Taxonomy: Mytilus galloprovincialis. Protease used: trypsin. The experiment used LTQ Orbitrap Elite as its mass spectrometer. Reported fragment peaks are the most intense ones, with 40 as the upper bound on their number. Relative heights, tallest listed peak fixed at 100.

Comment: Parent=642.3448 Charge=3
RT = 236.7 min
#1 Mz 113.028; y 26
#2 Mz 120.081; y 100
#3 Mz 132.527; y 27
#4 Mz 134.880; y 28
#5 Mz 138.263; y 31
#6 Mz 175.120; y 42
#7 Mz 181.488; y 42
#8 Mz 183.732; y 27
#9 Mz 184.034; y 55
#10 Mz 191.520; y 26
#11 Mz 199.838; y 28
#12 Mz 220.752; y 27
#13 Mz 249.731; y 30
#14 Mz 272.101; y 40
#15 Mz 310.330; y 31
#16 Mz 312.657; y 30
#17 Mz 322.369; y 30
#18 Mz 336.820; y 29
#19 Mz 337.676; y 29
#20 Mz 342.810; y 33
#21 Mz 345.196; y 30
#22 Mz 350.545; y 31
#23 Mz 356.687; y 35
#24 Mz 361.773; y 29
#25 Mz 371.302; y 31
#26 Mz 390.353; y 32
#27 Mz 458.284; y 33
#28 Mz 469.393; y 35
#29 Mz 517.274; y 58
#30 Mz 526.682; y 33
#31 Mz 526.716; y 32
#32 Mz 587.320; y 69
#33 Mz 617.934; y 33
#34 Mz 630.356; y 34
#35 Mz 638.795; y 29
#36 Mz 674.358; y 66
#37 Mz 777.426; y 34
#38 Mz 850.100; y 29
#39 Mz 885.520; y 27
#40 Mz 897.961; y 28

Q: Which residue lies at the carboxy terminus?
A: Arginine, i.e. R.

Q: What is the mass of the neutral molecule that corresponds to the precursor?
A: From (m/z − 1.00728) × 3 we get 1924.013 Da.

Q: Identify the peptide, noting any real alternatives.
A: (+229.16)-DLESLFDVFLDQVR [90%]

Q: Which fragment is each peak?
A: 120.081 (immonium F), 175.120 (y1), 345.196 (b1), 458.284 (b2), 517.274 (y4), 587.320 (b3), 630.356 (y5), 674.358 (b4), 777.426 (y6)

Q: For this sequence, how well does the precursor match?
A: m/z calculated: 642.3454. Resulting error: -1.0 ppm.

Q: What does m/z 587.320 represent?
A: The peak at m/z 587.320 belongs to b3, i.e. the first 3 residues (DLE), charge 1+.